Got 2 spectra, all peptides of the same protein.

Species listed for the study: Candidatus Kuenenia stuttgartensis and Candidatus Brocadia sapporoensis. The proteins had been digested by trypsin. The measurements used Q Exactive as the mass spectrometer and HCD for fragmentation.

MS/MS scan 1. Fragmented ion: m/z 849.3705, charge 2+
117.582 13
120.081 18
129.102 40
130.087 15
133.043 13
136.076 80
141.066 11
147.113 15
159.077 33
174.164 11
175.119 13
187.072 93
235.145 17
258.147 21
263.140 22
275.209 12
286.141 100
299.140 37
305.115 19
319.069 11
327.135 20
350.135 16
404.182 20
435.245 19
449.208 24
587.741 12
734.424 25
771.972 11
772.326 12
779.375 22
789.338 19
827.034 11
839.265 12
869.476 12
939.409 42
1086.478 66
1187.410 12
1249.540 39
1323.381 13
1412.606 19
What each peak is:
ion	m/z
y1 +K	147.113
y2 +K	275.209
y3 +C[Carbamidomethyl]	435.245
y6 +SEQ	779.375
y7 +C[Carbamidomethyl]	939.409
y8 +F	1086.478
y9 +Y	1249.540
y10 +Y	1412.606
b2 +GE	187.072
b3 +V	286.141
b4 +Y	449.208
y1-H2O	129.102
y1-NH3	130.087
a2	159.077
a3	258.147
VY-CO internal	235.145
VY internal	263.140
YY-CO internal	299.140
YY internal	327.135
immonium F	120.081
immonium C(cam)	133.043
immonium Y	136.076
Hits:
#1 GEVYYFC[Carbamidomethyl]SEQC[Carbamidomethyl]KK: 99%

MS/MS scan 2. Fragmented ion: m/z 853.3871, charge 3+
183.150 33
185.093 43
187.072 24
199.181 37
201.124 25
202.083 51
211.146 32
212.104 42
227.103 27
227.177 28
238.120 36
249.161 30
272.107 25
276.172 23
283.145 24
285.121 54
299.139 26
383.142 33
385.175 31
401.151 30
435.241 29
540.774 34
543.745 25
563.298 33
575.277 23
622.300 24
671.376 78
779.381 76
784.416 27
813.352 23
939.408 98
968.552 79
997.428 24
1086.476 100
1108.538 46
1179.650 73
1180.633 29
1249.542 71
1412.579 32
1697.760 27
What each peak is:
ion	m/z
y3 +C[Carbamidomethyl]KK	435.241
y4 +Q	563.298
y6 +SE	779.381
y7 +C[Carbamidomethyl]	939.408
y8 +F	1086.476
y8++	543.745
y9 +Y	1249.542
y10 +Y	1412.579
y13 +GEV	1697.760
b2 +NS	202.083
b3 +P	299.139
PSAE internal	385.175
Hits:
#1 NSPSAEFKGEVYYFC[Carbamidomethyl]SEQC[Carbamidomethyl]KK: 99%

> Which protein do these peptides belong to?
Copper-transporting P-type ATPase (actP, Q1Q2X0, Kuenenia stuttgartiensis).

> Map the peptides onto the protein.
NSPSAEFKGEVYYFCSEQCKK (70-90), GEVYYFCSEQCKK (78-90).

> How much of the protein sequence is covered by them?
21 of 98 residues (21%).